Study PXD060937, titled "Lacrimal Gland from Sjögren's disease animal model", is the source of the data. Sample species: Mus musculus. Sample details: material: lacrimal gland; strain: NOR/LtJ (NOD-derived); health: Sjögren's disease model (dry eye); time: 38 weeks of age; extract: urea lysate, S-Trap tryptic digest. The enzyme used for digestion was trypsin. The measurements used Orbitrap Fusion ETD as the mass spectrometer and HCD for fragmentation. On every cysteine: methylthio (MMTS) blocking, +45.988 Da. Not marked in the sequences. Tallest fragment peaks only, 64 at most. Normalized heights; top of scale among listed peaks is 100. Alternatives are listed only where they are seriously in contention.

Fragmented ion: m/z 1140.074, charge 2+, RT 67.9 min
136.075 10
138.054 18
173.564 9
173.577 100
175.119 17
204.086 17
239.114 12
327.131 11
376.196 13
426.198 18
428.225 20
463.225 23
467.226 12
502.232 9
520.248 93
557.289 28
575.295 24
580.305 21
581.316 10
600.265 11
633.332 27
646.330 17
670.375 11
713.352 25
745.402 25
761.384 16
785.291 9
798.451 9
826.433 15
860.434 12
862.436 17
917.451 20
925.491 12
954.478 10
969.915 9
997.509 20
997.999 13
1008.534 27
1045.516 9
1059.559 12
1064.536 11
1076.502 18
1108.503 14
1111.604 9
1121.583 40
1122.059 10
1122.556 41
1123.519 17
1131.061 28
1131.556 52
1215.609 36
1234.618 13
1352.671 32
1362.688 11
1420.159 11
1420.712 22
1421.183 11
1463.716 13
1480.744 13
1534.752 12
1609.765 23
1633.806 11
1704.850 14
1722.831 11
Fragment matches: 428.225: y4, 575.295: y5 +F, 646.330: y6 +A, 745.402: y7 +V, 860.434: y8 +D, 917.451: y9 +G, 1045.516: y10 +Q, 1215.609: y12 +GL, 1352.671: y13 +H, 1480.744: y14 +Q, 1609.765: y15 +E, 1722.831: y16 +L, 997.509: y19++ +SAL, 557.289: b6, 670.375: b7 +L, 1064.536: b10 +EQH, 1362.688: b13 +GLQ, 1534.752: b15 +GD, 1633.806: b16 +V, 1704.850: b17 +A, 1463.716: y14-NH3, 426.198: b5-H2O, 1131.061: precursor-H2O++, 1131.556: precursor-NH3++
Peptide matches:
* DAVSALLEQHGLQGDVAFGHSK [confident, 99%]
Mods: none | Explained intensity: 37% | Bonds covered: 13 of 21 | Source protein: Unconventional myosin-Ig (Myo1g, Q5SUA5) | Taxon: Mus musculus | Precursor neutral mass: 2278.133 Da | Order taken from the database: D1-V3, S4-L6, G11-L12, G19-K22